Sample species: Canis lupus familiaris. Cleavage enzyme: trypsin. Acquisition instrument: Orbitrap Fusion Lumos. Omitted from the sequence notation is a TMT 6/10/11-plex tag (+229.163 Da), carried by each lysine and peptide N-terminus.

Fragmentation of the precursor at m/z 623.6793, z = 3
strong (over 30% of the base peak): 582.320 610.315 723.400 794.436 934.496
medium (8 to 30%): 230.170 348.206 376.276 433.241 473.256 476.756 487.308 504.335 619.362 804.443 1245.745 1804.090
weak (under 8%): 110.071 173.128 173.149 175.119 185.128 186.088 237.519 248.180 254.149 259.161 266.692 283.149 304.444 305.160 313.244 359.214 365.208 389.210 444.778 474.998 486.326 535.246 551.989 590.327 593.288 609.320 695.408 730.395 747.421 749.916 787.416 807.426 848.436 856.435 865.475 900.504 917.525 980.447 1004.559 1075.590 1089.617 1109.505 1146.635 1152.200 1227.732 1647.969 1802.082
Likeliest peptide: ENHLAASLGQDQK
Match confidence: confident
PTMs: only the fixed ones | Elemental formula: C74[13C]8H135N21[15N]2O26 | Theoretical neutral mass: 1868.0158 Da | Mass error: +0.2 ppm | Bond coverage: 12 of 12 | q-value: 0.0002 | Residues whose order the peaks leave open: none
Annotation: 610.315 -> b3; 794.436 -> b5; 723.400 -> b4; 582.320 -> a3; 934.496 -> b7-H2O; 504.335 -> y2; 230.170 -> cleaved tag; 804.443 -> y5; 473.256 -> b2; 376.276 -> y1; 433.241 -> b6++; 619.362 -> y3; 487.308 -> y2-NH3; 476.756 -> b7++; 1004.559 -> y7; 1075.590 -> y8; 787.416 -> y5-NH3; 747.421 -> y4; 110.071 -> Imm-H; 917.525 -> y6; 865.475 -> b6; 359.214 -> b1; 365.208 -> y4-H2O++; 1146.635 -> y9; 730.395 -> y4-NH3; 486.326 -> y2-H2O; 695.408 -> a4; 389.210 -> b5-NH3++; 186.088 -> internal GQ; 593.288 -> b3-NH3; 900.504 -> y6-NH3; 185.128 -> internal LA